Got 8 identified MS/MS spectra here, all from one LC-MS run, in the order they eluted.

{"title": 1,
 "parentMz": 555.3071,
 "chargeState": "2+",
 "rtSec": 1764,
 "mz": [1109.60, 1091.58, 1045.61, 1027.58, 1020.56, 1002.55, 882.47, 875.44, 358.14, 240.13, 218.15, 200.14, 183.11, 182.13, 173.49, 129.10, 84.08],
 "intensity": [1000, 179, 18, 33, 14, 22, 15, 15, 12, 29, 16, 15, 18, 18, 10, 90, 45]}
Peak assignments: 84.08 (immonium K-17), 200.14 (a2), 218.15 (y2), 358.14 (b3-17), 875.44 (b7-17), 882.47 (y7), 1002.55 (b8-18), 1020.56 (b8), 1109.60 (prec)
Candidate: QVM(+15.99)KFIEKA
Confidence: probable
Mods: oxidation on M3
Matched intensity: 75%
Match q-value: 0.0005
From protein: GPN-loop GTPase 1 (GPN1, Q9HCN4)
Residues: 104-112

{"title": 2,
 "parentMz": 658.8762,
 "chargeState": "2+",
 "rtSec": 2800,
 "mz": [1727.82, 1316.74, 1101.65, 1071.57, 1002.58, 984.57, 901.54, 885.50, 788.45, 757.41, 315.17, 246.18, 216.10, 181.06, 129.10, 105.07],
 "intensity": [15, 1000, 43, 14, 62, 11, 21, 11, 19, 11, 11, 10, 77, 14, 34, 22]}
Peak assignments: 216.10 (b2), 246.18 (y2), 315.17 (b3), 788.45 (y7), 901.54 (y8), 984.57 (y9-18), 1002.58 (y9), 1071.57 (b10), 1101.65 (y10), 1316.74 (prec)
Candidate: SQVTLEGDKLKV
Confidence: probable
Mods: none
Matched intensity: 92%
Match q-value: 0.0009
From protein: Electron transfer flavoprotein subunit beta (ETFB, P38117)
Residues: 151-162

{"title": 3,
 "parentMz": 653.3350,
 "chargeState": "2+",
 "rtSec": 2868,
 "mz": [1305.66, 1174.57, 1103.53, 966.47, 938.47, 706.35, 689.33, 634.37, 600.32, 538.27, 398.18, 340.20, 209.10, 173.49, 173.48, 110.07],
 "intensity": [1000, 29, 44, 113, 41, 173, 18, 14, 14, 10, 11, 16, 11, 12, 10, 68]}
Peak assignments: 110.07 (immonium H), 340.20 (y3), 398.18 (internal PYH), 600.32 (y5), 689.33 (b6-17), 706.35 (b6), 938.47 (a8), 966.47 (b8), 1103.53 (b9), 1174.57 (b10), 1305.66 (prec)
Candidate: RVYTADPYHAL
Confidence: probable
Mods: none
Matched intensity: 96%
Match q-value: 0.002
From protein: RNA binding protein fox-1 homolog 2 (RBFOX2, O43251)
Residues: 355-365

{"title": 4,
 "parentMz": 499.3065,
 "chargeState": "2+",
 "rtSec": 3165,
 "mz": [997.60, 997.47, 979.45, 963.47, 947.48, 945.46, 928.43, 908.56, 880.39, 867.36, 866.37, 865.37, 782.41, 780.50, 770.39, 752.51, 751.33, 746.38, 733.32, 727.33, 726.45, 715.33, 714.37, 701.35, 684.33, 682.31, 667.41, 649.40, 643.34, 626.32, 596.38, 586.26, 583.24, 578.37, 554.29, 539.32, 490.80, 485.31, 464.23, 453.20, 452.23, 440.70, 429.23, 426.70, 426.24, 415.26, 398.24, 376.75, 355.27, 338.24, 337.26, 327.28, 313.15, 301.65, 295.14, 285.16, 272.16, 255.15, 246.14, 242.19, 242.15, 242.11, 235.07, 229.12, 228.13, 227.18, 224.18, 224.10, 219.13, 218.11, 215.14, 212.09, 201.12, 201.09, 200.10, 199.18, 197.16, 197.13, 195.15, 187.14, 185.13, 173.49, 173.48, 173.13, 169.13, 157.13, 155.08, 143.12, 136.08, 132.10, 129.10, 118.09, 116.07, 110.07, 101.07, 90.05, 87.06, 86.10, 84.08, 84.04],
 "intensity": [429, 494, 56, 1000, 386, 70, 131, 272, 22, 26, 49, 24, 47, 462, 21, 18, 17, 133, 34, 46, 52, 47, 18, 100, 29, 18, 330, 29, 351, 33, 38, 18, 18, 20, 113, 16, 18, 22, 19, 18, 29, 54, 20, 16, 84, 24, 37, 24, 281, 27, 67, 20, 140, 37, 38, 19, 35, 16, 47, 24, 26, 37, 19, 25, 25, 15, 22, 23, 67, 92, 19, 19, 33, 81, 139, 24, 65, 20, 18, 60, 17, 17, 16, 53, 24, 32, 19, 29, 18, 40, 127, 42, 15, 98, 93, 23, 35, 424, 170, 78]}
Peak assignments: 84.04 (immonium Q-17), 84.08 (immonium K-17), 86.10 (immonium L/I), 90.05 (y1), 101.07 (immonium Q), 200.10 (y2-18), 201.09 (y2-17), 218.11 (y2), 224.10 (internal PGS-18), 224.18 (b2-18), 242.11 (internal PGS), 242.19 (b2), 272.16 (internal SAI), 313.15 (internal PGSA), 327.28 (a3), 337.26 (b3-18), 338.24 (b3-17), 355.27 (b3), 426.24 (internal PGSAI), 490.80 (prec-17^2+), 554.29 (internal PGSAIQ), 578.37 (b6-18), 596.38 (b6), 626.32 (y7-17), 643.34 (y7), 649.40 (b7-18), 667.41 (b7), 752.51 (a8), 780.50 (b8), 908.56 (b9), 997.60 (prec)
Candidate: KLLPGSAIQA
Confidence: secure
Mods: none
Matched intensity: 48%
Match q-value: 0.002
From protein: Keratinocyte-associated transmembrane protein 2 (KCT2, Q8NC54)
Residues: 16-25

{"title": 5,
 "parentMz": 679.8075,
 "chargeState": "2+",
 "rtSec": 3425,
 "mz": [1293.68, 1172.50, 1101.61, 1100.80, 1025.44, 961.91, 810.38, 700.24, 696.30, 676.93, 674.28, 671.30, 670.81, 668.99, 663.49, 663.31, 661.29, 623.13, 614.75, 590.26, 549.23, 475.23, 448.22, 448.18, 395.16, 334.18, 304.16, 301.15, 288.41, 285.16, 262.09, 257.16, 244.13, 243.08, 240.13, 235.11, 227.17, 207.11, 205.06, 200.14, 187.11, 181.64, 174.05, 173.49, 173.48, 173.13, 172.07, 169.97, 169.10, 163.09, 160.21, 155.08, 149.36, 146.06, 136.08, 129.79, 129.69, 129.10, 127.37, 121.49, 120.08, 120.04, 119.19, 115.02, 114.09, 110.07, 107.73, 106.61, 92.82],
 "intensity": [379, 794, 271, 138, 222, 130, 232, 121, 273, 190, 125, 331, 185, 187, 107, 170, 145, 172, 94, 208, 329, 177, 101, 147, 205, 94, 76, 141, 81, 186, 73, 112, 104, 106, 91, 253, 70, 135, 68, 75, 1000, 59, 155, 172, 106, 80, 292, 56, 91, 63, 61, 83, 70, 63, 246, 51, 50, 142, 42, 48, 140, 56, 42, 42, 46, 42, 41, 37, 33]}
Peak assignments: 120.08 (immonium F), 136.08 (immonium Y), 155.08 (internal GP), 169.10 (y2-18), 187.11 (y2), 205.06 (internal M(+15.99)G), 207.11 (a2), 235.11 (b2), 244.13 (y3), 262.09 (internal M(+15.99)GG), 285.16 (internal AVN), 301.15 (y4), 334.18 (b3), 448.18 (y5), 448.22 (b4), 549.23 (y6), 663.31 (b6), 696.30 (y7), 810.38 (b7), 1025.44 (y10), 1172.50 (b11)
Candidate: YAVNSQFTM(+15.99)GGPA
Confidence: secure
Mods: oxidation on M9
Matched intensity: 46%
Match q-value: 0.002
From protein: Histone-arginine methyltransferase CARM1 (CARM1, Q86X55)
Residues: 578-590

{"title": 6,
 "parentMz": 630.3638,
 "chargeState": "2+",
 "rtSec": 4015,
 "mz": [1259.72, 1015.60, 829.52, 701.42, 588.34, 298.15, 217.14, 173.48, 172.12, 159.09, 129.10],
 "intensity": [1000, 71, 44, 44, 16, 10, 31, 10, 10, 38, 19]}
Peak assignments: 129.10 (y1-18), 159.09 (immonium W), 217.14 (a2), 588.34 (y5), 701.42 (y6), 829.52 (y7), 1015.60 (y8), 1259.72 (prec)
Candidate: MLWKLVENVK
Confidence: probable
Mods: none
Matched intensity: 98%
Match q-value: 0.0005
From protein: Transcription factor AP-2-beta (TFAP2B, Q92481)
Residues: 12-21

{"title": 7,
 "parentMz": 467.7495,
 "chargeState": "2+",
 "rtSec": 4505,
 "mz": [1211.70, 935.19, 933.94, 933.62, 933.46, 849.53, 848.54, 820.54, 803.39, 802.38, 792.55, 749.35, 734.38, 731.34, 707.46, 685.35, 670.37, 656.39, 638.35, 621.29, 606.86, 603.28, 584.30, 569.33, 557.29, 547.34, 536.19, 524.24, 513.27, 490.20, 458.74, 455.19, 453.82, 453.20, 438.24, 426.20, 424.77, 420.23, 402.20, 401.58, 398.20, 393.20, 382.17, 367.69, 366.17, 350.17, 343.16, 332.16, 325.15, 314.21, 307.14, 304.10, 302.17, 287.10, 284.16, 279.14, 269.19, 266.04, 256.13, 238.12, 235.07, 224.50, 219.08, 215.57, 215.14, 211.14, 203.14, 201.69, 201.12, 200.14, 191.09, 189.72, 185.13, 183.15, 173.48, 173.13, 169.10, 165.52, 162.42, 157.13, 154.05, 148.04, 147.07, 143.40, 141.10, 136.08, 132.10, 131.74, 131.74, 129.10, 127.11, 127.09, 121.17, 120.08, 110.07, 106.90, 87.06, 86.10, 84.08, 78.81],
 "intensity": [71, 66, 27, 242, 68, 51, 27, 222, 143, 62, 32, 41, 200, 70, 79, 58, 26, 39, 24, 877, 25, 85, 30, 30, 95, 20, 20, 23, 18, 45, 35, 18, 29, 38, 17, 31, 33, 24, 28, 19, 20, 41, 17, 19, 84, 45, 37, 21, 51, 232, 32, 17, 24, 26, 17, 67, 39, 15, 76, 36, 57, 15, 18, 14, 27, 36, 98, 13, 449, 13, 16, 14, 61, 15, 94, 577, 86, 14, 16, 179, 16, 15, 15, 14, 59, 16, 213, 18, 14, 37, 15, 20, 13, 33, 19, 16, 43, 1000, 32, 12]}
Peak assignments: 86.10 (immonium L/I), 132.10 (y1), 141.10 (internal PA-28), 169.10 (internal PA), 173.13 (a2), 183.15 (internal LP-28), 201.12 (b2), 211.14 (internal LP), 215.14 (y2-64), 235.07 (internal SM(+15.99)), 238.12 (internal PAS-18), 256.13 (internal PAS), 279.14 (y2), 302.17 (y3-64), 314.21 (b3), 343.16 (internal PASS), 366.17 (y3), 453.20 (y4), 458.74 (prec-18^2+), 490.20 (internal PASSM(+15.99)), 524.24 (y5), 557.29 (y6-64), 569.33 (b6), 603.28 (y6-18), 621.29 (y6), 638.35 (b7-18), 670.37 (y7-64), 734.38 (y7), 803.39 (b8)
Candidate: SLLPASSM(+15.99)L
Confidence: secure
Mods: oxidation on M8
Matched intensity: 63%
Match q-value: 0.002
From protein: DEP domain-containing protein 1A (DEPDC1, Q5TB30)
Residues: 575-583

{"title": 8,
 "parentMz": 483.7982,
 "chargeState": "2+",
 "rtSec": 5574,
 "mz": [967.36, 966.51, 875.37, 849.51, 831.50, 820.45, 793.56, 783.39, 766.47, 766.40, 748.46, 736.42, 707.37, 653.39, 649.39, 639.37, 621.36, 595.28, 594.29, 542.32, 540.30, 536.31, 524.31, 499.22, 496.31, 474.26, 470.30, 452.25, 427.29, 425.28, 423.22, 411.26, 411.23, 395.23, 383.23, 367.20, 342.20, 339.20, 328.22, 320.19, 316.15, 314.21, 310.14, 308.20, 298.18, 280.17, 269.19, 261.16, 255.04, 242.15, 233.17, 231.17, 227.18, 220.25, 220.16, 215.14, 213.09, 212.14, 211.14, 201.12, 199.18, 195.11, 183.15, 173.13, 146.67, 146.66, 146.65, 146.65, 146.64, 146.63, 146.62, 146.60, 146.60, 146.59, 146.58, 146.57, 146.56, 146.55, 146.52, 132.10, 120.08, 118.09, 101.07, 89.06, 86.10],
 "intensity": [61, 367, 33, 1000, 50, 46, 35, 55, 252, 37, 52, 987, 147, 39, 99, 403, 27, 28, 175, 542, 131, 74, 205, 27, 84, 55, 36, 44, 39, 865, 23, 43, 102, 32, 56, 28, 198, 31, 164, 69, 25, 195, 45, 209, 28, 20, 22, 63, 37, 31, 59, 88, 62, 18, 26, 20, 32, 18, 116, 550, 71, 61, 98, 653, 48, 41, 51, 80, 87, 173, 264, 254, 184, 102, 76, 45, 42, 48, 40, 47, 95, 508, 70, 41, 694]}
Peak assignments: 86.10 (immonium L/I), 118.09 (y1), 173.13 (a2), 183.15 (internal PL-28), 195.11 (internal PP), 199.18 (internal IL-28), 201.12 (b2), 211.14 (internal PL), 213.09 (internal DP), 227.18 (internal IL), 231.17 (y2), 308.20 (internal PPL), 310.14 (internal DPP), 314.21 (b3), 328.22 (y3), 342.20 (internal ILD), 423.22 (internal LDPP), 425.28 (y4), 427.29 (b4), 524.31 (b5-18), 540.30 (y5), 542.32 (b5), 621.36 (b6-18), 639.37 (b6), 653.39 (y6), 736.42 (b7), 748.46 (y7-18), 766.47 (y7), 831.50 (b8-18), 849.51 (b8)
Candidate: TVILDPPLV
Confidence: secure
Mods: none
Matched intensity: 68%
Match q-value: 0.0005
From protein: Calsyntenin-2 (CLSTN2, Q9H4D0)
Residues: 58-66

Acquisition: The sample is from Homo sapiens. Sample conditions: run type: fraction series; strain: SK-N-MC expressing HLA-A*02:01; material: cells; health: Ewing sarcoma; treatment: untreated; extract: HLA class I peptides (bb7.2 immunoprecipitation); fraction: 8. No protease was used to prepare these peptides. Recorded on Orbitrap Fusion.